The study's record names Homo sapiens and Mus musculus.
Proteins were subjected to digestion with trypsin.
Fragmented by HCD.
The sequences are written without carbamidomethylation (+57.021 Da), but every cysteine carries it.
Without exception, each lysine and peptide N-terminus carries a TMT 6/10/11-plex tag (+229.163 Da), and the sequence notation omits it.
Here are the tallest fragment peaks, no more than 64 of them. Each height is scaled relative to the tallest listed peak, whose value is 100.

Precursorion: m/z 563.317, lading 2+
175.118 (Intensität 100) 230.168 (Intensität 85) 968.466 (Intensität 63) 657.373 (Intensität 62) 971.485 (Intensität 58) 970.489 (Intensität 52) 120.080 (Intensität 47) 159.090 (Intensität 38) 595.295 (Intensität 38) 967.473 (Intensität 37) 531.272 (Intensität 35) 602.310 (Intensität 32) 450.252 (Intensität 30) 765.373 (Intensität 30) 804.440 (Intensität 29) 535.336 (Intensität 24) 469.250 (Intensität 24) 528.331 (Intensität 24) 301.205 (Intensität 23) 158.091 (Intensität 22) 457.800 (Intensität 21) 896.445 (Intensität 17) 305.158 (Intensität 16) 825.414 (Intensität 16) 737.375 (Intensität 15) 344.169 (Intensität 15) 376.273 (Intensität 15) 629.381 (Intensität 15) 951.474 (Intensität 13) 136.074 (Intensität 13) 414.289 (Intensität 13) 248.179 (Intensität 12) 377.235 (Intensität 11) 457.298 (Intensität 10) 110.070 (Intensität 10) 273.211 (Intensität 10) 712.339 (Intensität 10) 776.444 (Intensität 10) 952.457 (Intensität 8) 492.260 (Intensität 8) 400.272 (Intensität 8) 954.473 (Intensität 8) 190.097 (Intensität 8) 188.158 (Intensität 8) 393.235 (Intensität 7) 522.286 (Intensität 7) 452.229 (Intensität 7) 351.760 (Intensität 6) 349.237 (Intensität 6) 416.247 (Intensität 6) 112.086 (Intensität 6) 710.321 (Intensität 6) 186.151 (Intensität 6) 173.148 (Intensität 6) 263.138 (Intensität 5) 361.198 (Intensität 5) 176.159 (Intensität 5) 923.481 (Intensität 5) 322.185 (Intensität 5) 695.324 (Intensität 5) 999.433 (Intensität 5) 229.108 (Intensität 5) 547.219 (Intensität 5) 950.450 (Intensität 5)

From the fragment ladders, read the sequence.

The 2+ precursor ion, m/z 563.317, has neutral mass 1124.619 Da.

y series, read from the C-terminus, beginning at water plus a proton (19.018):
y1 175.118: +156.100 = R
y2 322.185: +147.067 = F
y3 469.250: +147.065 = F
y5 712.339: +243.089 = tentatively D + Q, or E + N, or G + W, order unknown
y6 825.414: +113.075 = L/I
Step from the final y ion to the whole peptide (MH+): 300.21 = A with the terminal +229.16

b ions, from the N-terminus, starting at a proton (1.007):
b1 301.205: +300.198 = A with the terminal +229.16
b2 414.289: +113.084 = L/I
b3 528.331: +114.042 = N
b4 657.373: +129.042 = E
b5 804.440: +147.067 = F
(MH+ - H2O) less the final b ion: 303.18 = tentatively F + R, order unknown

So the match is AINEFFR, and its mass works out to 1124.618 Da. The masses do not tell L from I, so that choice is not read from the ladders.

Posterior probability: 99%
Annotated peaks:
112.086 → immonium R-NH3
120.080 → immonium F
158.091 → y1-NH3
175.118 → y1
230.168 → whole tag
273.211 → a1
301.205 → b1
305.158 → y2-NH3
322.185 → y2
414.289 → b2
452.229 → y3-NH3
469.250 → y3
528.331 → b3
629.381 → a4
657.373 → b4
712.339 → y5
776.444 → a5
804.440 → b5
825.414 → y6